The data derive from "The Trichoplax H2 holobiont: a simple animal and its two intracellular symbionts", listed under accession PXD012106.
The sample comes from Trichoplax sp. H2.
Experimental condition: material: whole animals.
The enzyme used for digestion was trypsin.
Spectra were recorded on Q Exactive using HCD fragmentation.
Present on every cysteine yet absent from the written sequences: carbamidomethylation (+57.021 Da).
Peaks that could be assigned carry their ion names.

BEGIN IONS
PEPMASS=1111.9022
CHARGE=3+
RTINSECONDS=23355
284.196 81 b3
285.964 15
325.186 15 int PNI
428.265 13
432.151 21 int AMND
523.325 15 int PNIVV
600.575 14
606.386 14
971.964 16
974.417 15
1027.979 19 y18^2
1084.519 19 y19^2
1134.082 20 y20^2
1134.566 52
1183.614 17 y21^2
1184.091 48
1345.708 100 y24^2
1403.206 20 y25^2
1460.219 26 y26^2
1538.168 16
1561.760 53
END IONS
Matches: {"LVAMNDPNIVVLITNTNVHHELTGSEYPSR": "90%"}
Modified residues: none
Calculated monoisotopic mass: 3332.6823 Da
Precursor error: +0.7 ppm
Intensity explained: 58%
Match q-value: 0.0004
From protein: Galactokinase (TRIADDRAFT_53667, B3RPU6)
Position in protein: 205-234
Measured neutral mass: 3332.685 Da
Stretches of unproven order: L1-A3, P7-I9, I13-R30